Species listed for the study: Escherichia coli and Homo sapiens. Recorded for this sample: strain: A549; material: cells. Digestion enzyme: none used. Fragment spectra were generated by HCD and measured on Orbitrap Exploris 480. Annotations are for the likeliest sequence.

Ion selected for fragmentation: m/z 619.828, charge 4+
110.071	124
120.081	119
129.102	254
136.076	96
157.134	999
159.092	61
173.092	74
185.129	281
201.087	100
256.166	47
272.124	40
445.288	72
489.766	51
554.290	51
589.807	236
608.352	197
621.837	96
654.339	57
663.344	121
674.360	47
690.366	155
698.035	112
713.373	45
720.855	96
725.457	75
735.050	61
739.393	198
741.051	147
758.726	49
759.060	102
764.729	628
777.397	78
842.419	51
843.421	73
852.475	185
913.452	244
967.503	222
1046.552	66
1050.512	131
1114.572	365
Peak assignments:
  445.29 y4
  608.35 y5 +Y
  739.39 y6 +M
  852.48 y7 +L
  967.50 y8 +D
  1114.57 y9 +F
  621.84 y10^2+ +K
  690.37 y11^2+ +H
  674.36 y16^3+
  1046.55 y17^2+ +A
  698.04 y17^3+
  741.05 y18^3+ +E
  764.73 y19^3+ +A
  185.13 b2 +AI
  256.17 b3 +A
  157.13 a2
  173.09 AE-28 internal
  201.09 AE internal
  272.12 AEA internal
  110.07 immonium H
  120.08 immonium F
  136.08 immonium Y
  159.09 immonium W
Interpretation: AIAEAWARLDHKFDLMYAKRA (high)
Modifications: none | Chemical formula: C113H174N32O29S | Theoretical neutral mass: 2475.2845 Da | Explained intensity: 71% | Backbone bonds with an ion: 12 of 20 | Order taken from the database: A1-I2, W6-D10, A18-A21